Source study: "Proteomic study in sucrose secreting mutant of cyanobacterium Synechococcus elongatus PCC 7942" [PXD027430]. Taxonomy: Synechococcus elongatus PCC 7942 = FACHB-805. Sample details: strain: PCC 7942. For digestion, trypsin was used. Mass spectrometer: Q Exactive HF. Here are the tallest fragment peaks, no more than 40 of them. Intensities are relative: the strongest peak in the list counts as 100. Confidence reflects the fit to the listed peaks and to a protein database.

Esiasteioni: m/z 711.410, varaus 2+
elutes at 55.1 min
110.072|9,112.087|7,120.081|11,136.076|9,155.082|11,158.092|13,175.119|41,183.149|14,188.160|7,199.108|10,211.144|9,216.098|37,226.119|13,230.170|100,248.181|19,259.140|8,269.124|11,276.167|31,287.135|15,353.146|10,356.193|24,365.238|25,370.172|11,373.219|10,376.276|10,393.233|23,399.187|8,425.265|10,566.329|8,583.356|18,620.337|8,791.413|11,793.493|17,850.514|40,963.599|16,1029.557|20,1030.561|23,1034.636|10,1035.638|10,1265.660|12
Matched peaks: [(175.119, "y1"), (276.167, "y2"), (373.219, "y3"), (583.356, "y5"), (793.493, "y7"), (850.514, "y8"), (963.599, "y9"), (1034.636, "y10"), (216.098, "b2"), (287.135, "b3"), (158.092, "y1-NH3"), (356.193, "y3-NH3"), (566.329, "y5-NH3"), (269.124, "b3-H2O"), (370.172, "b4-H2O"), (259.140, "a3"), (155.082, "internal GP"), (183.149, "internal PI-CO"), (199.108, "internal PT"), (211.144, "internal PI"), (112.087, "Imm-R-NH3"), (1035.638, "y10 iso1")]
Candidate peptides:
1. TNATAIGPIPLPTR, very high
PTMs: none | Chemical formula: C63H108N18O19 | Monoisotopic mass: 1420.8038 Da | Share of listed intensity explained: 53%